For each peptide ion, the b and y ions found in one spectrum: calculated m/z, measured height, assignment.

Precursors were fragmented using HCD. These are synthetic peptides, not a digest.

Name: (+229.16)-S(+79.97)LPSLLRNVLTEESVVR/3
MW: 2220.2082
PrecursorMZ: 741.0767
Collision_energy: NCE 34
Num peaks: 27
175.1190 100 y1
274.1874 5 y2
373.2558 4 y3
397.1686 68 b1
460.2878 56 y4
510.2526 10 b2
538.8069 28 b7^2
573.3117 2 y10^2
589.3304 30 y5
595.8284 16 b8^2
645.3627 17 b9^2
651.3622 16 y11^2
701.9047 20 b10^2
707.9042 8 y12^2
718.3730 12 y6
752.4285 4 b11^2
807.4215 10 b5
807.9623 7 y14^2
816.9498 13 b12^2
819.4207 25 y7
856.4887 66 y15^2
881.4711 15 b13^2
913.0307 43 y16^2
920.5056 6 b6
924.9871 7 b14^2
932.5048 21 y8
1145.6161 10 y10

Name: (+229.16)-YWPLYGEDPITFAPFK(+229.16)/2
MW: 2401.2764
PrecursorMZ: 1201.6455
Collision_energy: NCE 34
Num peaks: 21
376.2757 24 y1
393.2336 66 b1
579.3129 66 b2
620.3969 100 y3
676.3656 7 b3
691.4340 38 y4
789.4497 21 b4
838.5024 13 y5
912.4927 5 y14^2
939.5501 16 y6
952.5130 19 b5
1005.5323 8 y15^2
1009.5345 3 b6
1138.5770 7 b7
1149.6869 54 y8
1253.6040 45 b8
1264.7139 6 y9
1450.7780 13 y11
1463.7408 3 b10
1613.8413 3 y12
1823.9781 9 y14

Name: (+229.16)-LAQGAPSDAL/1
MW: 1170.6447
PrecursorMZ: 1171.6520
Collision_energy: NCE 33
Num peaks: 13
343.2543 30 b1
414.2914 37 b2
502.2508 24 y5
542.3500 44 b3
573.2878 3 y6
599.3714 60 b4
670.4086 100 b5
758.3679 1 y8
767.4613 2 b6
829.4050 2 y9
854.4933 5 b7
969.5203 34 b8
1040.5574 8 b9

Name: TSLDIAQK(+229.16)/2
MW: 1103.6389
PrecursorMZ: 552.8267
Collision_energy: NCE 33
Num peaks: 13
189.0870 19 b2
302.1711 4 b3
344.7314 2 y4^2
376.2757 37 y1
417.1980 41 b4
458.7869 1 y6^2
504.3343 47 y2
530.2820 4 b5
575.3714 100 y3
601.3192 2 b6
688.4555 19 y4
803.4824 23 y5
916.5665 3 y6

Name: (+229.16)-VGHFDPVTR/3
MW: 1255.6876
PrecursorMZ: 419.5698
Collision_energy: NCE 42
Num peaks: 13
175.1190 35 y1
236.6475 4 y4^2
262.1631 12 b3^2
276.1666 12 y2
329.2386 30 b1
375.2350 12 y3
386.2601 100 b2
393.2108 7 b5^2
472.2878 76 y4
523.3190 27 b3
587.3148 3 y5
734.3832 2 y6
785.4144 2 b5

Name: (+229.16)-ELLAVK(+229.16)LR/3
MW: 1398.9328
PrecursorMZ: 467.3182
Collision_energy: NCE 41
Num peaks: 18
175.1190 100 y1
288.2030 10 y2
323.2341 2 y3^2
359.2128 75 b1
372.7683 4 y4^2
408.2869 9 y5^2
464.8289 13 y6^2
472.2969 97 b2
521.3709 37 y7^2
556.8758 61 b6^2
585.3809 77 b3
645.4609 8 y3
656.4180 82 b4
744.5293 10 y4
755.4865 27 b5
815.5665 25 y5
928.6505 16 y6
1041.7346 8 y7

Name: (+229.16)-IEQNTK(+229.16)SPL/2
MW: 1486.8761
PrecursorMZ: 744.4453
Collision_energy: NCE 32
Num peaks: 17
229.1547 10 y2
316.1867 4 y3
343.2543 31 b1
472.2969 27 b2
586.8556 54 b6^2
600.3555 11 b3
630.3716 100 b7^2
673.4446 9 y4
678.8980 4 b8^2
714.3984 11 b4
774.4922 9 y5
815.4460 7 b5
888.5352 10 y6
1016.5938 15 y7
1145.6364 24 y8
1172.7040 2 b6
1259.7360 6 b7

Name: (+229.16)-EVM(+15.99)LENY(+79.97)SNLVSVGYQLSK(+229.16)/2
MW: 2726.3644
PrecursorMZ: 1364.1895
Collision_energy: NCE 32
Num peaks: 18
359.2128 45 b1
376.2757 54 y1
458.2812 47 b2
463.3078 59 y2
576.3918 40 y3
605.3166 25 b3
704.4504 27 y4
718.4007 17 b4
847.4433 24 b5
867.5137 18 y5
924.5352 100 y6
1023.6036 24 y7
1110.6356 92 y8
1204.5159 9 b7
1209.7041 27 y9
1518.6749 11 b10
1523.8630 14 y12
1617.7433 17 b11

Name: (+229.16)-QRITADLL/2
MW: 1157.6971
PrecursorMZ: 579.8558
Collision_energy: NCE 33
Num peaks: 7
132.1019 2 y1
245.1860 3 y2
364.7345 2 b4^2
400.2530 1 b5^2
457.7665 100 b6^2
514.3085 17 b7^2
914.5257 3 b6